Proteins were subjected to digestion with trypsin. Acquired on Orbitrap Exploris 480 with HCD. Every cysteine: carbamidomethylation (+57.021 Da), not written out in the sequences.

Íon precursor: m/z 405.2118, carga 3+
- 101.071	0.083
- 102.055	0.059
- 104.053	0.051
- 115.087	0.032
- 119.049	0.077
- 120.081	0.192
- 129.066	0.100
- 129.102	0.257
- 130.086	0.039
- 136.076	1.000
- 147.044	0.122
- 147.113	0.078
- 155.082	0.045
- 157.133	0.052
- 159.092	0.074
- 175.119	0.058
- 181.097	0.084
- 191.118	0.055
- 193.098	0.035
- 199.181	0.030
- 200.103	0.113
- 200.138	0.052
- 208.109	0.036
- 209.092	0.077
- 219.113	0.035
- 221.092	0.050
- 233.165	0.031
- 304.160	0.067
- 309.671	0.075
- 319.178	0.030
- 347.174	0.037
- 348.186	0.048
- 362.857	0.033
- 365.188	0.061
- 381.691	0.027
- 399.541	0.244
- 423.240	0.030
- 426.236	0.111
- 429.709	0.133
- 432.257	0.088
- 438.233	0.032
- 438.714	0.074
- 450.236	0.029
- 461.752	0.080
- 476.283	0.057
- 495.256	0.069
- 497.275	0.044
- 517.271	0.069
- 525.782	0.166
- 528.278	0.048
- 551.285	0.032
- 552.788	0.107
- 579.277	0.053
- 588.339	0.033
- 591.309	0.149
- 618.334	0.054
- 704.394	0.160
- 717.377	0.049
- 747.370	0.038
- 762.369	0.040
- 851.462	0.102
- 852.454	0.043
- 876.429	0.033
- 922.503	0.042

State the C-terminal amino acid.
Lysine, symbol K.

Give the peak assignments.
y1 +K 147.113
y3 +NS 348.186
y4 +K 476.283
y5 +D 591.309
y6 +I 704.394
y7 +F 851.462
y7(2+) 426.236
y8 +A 922.503
y8(2+) 461.752
y9(2+) +A 497.275
y10(2+) +G 525.782
b2 +YG 221.092
y1-H2O 129.102
y1-NH3 130.086
y10-NH3(2+) 517.271
a2 193.098
prec-NH3(3+) 399.541
internal GA-CO 101.071
internal GA 129.066
internal AF-CO 191.118
internal GAA 200.103
internal AF 219.113
internal GAAF 347.174
F immonium 120.081
Y immonium 136.076

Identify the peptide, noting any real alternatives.
YGAAFIDKNSK
Estimated confidence: 99%

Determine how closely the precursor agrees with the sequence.
Expected m/z 405.2119; deviation -0.3 ppm.

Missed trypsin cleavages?
The count is 1, after K8.

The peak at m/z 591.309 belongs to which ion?
m/z: 591.309 | Ion: y5 | Description: the last 5 residues (DKNSK), charge 1+

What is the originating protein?
Phosphoenolpyruvate synthase (DWX27_20690, A0AAQ0LJR5, Bacteroides intestinalis), residues 295 to 305 (other genes whose proteins hold it: 7).